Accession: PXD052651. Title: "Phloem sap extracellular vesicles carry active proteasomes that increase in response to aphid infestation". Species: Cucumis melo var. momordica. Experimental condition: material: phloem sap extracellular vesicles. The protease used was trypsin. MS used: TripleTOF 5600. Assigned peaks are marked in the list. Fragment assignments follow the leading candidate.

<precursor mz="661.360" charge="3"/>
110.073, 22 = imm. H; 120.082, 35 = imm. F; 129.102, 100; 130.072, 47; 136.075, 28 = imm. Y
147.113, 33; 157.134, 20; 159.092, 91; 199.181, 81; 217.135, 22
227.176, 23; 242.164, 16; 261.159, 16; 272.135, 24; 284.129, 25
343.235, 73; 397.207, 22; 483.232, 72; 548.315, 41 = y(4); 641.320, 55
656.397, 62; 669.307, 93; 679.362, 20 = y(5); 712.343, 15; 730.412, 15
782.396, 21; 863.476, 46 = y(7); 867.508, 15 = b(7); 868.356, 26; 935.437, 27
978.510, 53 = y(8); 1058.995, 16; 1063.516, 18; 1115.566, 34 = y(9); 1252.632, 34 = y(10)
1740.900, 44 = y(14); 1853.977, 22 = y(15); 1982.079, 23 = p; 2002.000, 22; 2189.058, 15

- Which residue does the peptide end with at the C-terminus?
  Arginine, symbol R.

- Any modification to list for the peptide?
  No, nothing to report.

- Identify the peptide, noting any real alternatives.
  KLFILDHHDALMPYLR
Estimated confidence: 99%